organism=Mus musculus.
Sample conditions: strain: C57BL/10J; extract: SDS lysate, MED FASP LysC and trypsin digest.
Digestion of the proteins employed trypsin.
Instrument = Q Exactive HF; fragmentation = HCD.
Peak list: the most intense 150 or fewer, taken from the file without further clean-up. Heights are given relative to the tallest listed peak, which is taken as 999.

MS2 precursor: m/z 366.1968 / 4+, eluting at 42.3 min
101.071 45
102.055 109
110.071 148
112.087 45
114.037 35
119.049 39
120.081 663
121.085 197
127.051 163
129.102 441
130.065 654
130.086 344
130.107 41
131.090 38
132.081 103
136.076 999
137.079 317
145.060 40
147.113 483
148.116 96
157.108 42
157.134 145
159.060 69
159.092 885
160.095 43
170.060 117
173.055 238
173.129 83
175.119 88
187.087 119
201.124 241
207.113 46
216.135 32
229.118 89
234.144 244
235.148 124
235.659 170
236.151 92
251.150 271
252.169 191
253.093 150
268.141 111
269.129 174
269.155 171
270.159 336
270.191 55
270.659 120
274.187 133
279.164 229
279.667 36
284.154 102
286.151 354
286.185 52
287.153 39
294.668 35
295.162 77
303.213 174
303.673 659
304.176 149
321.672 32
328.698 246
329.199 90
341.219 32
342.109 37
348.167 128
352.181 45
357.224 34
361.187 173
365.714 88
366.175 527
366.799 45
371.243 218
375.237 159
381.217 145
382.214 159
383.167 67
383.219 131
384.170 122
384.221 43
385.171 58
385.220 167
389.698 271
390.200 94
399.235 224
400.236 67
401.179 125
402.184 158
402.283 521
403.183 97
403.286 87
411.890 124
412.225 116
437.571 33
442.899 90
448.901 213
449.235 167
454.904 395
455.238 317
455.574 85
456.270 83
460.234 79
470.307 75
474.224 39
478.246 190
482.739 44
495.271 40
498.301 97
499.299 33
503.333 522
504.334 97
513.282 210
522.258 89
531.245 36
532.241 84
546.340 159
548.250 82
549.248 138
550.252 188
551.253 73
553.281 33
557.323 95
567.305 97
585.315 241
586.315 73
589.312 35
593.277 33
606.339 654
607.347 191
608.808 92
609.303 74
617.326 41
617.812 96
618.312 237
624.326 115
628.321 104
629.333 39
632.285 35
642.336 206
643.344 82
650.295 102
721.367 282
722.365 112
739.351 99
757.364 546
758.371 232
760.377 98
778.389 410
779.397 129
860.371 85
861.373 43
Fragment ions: 147.113 (y1), 303.213 (y2), 402.283 (y3), 503.333 (y4), 252.169 (y4++), 606.339 (y5), 303.673 (y5++), 721.367 (y6), 361.187 (y6++), 778.389 (y7), 389.698 (y7++), 482.739 (y8++), 617.326 (y10++), 411.890 (y10+++), 454.904 (y11+++), 229.118 (b2), 385.220 (b3), 498.301 (b4), 129.102 (y1-H2O), 130.086 (y1-NH3), 286.185 (y2-NH3), 589.312 (y5-NH3), 294.668 (y5-H2O++), 295.162 (y5-NH3++), 352.181 (y6-H2O++), 760.377 (y7-H2O), 474.224 (y8-NH3++), 201.124 (a2), 357.224 (a3), 470.307 (a4), 399.235 (internal ERI), 456.270 (internal RIW), 460.234 (internal CTVR), 585.315 (internal ERIW), 102.055 (imm E), 112.087 (imm R-NH3), 159.092 (imm W), 130.107 (y1-H2O 13C), 131.090 (y1-NH3 13C), 148.116 (y1 13C), 160.095 (imm W 13C), 304.176 (y5++ 13C), 390.200 (y7++ 13C), 400.236 (internal ERI 13C), 403.286 (y3 13C), 412.225 (y10+++ 13C), 455.238 (y11+++ 13C), 455.574 (y11+++ 13C2), 504.334 (y4 13C), 586.315 (internal ERIW 13C), 607.347 (y5 13C), 722.365 (y6 13C), 779.397 (y7 13C)
Possible peptides: {"VERIWGDCTVRK": "99%"}
Formula: C63H104N20O18S; Error: +1.6 ppm; Share of listed intensity explained: 42%; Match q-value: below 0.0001; Protein match: Serine--tRNA ligase, cytoplasmic (Sars1, P26638); Organism: Mus musculus; Order not shown by the fragments: none